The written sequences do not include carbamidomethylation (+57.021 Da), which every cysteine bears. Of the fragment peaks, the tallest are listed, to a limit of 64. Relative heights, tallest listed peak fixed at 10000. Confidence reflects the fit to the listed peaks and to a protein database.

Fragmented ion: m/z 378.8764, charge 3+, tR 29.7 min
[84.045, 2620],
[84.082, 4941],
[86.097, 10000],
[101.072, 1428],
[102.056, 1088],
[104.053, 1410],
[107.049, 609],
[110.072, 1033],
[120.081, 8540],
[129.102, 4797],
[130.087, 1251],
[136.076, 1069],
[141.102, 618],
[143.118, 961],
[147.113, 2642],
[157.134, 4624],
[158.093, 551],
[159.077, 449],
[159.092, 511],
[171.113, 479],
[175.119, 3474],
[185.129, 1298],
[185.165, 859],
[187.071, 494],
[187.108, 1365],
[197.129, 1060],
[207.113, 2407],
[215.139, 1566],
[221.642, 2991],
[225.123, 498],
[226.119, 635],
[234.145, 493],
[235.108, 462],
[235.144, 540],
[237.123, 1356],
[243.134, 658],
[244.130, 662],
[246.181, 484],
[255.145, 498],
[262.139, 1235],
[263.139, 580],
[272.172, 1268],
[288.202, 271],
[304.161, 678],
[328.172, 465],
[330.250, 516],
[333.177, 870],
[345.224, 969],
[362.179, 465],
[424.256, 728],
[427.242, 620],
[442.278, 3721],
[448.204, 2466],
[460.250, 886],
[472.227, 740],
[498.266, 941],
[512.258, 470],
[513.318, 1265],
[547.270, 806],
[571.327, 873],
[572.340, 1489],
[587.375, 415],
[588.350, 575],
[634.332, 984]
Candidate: KALQFVDADK - 99%
Mods: none | Elemental formula: C51H83N13O16 | Calculated mass: 1133.6081 Da | Mass error: -0.6 ppm | Bond coverage: 5 of 9 | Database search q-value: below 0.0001
Peak labels:
86.097,Imm-L/I
120.081,Imm-F
84.082,Imm-K-NH3
129.102,y1-H2O
147.113,y1
84.045,Imm-Q-NH3
448.204,y4
101.072,Imm-Q
130.087,y1-NH3
262.139,y2
571.327,b5-NH3
333.177,y3
547.270,y5
424.256,b4-NH3
244.130,y2-H2O
588.350,b5

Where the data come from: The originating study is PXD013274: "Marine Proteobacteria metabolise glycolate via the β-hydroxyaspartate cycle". Sample origin: Paracoccus denitrificans PD1222. The sample: strain: PD1222; material: cells; time: mid-exponential phase; extract: SDS lysate, tryptic peptides (SP3). The protease used was trypsin. Acquisition instrument: Q Exactive.